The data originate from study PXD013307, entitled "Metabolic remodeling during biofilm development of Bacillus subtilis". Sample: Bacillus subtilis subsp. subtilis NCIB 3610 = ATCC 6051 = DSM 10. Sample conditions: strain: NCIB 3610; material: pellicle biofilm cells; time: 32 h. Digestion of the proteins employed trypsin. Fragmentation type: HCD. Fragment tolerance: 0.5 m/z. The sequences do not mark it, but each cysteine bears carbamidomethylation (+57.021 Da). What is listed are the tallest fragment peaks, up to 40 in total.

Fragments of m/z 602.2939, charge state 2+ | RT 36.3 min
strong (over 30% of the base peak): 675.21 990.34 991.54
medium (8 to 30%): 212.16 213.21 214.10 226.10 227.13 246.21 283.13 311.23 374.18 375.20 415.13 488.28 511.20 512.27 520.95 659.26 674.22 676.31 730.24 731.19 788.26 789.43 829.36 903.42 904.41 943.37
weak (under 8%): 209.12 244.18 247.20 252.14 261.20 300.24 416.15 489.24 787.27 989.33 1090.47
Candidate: YPNVASSYFR, secure, 99%
Modifications: none; Monoisotopic mass: 1202.5720 Da; Precursor error: +1.0 ppm; Bond coverage: 5 of 9; Protein: ATP phosphoribosyltransferase (hisG, O34520); Order not shown by the fragments: S6-R10
Fragment matches:
730.24 y6
943.37 y8
520.95 y9^2
659.26 y5
375.20 b3
829.36 y7
415.13 y7^2
731.19 y6 iso1
261.20 b2